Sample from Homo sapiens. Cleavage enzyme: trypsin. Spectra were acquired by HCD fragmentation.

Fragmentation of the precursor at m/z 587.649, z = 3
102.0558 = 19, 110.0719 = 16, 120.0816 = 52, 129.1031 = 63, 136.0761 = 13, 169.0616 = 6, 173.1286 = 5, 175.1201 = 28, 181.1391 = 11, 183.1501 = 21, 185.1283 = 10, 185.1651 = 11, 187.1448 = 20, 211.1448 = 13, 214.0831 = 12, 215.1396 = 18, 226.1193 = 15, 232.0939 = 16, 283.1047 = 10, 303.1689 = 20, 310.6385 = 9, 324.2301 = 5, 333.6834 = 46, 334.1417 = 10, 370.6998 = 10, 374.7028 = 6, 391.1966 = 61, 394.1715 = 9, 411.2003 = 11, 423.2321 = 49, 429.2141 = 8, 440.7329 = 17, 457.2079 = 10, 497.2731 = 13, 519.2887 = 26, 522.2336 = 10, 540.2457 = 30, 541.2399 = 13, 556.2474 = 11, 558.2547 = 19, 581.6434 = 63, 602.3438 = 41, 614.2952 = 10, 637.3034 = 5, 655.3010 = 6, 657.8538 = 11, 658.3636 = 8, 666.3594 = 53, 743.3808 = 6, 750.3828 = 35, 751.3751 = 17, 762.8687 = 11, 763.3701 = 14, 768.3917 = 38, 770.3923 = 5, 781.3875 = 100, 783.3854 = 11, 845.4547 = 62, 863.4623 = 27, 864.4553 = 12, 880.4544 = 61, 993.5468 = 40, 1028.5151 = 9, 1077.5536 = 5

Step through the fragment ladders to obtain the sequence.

The precursor, m/z 587.649 with charge state 3+, has neutral mass 1759.925 Da.

In the y series, reading runs from the C-terminus and begins at water plus a proton (19.018):
y1 175.1201: +156.1023 = R
y3 391.1966: +216.0765 = possibly D + T, or E + S (order not shown)
y4 519.2887: +128.0921 = K
y5 666.3594: +147.0707 = F
y6 781.3875: +115.0281 = D
y7 880.4544: +99.0669 = V
y8 993.5468: +113.0924 = L/I
Remaining mass between the last y ion and MH+: 767.39 = an unread stretch

b ladder, read from the N-terminal end, beginning with a proton (1.007):
b 429.2141: +428.2068 = an unread stretch
b 558.2547: +129.0406 = E
b 655.3010: +97.0463 = P
b 768.3917: +113.0907 = L/I

Reading, N- to C-terminus: {428.2068}EPLLVDFK{216.0765}R (unresolved stretches are given as masses). Read L as L or I.

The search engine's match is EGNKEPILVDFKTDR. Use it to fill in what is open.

EGNK accounts for the 428.2068 gap (calc. 428.202).
TD accounts for the 216.0765 gap (calc. 216.075).
Its calculated mass is 1759.910 Da, and the precursor gives 1759.925.

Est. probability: 99%
Matched peaks: 781.3875: y6, 581.6434: precursor-H2O³⁺, 391.1966: y3, 880.4544: y7, 666.3594: y5, 120.0816: imm F, 333.6834: y5²⁺, 602.3438: y10²⁺, 993.5468: y8, 768.3917: b7, 750.3828: b7-H2O, 540.2457: b5-H2O, 175.1201: y1, 863.4623: b8-H2O, 519.2887: y4, 183.1501: int. PI-CO, 558.2547: b5, 102.0558: a1, 751.3751: b7-NH3, 440.7329: y7²⁺, 763.3701: y6-H2O, 211.1448: int. PI, 497.2731: y8²⁺, 864.4553: b8-NH3, 411.2003: b4-H2O, 657.8538: y11-H2O²⁺, 283.1047: b3-H2O, 429.2141: b4, 169.0616: b2-H2O, 655.3010: b6, 637.3034: b6-H2O, 324.2301: int. PIL, 1077.5536: b10-H2O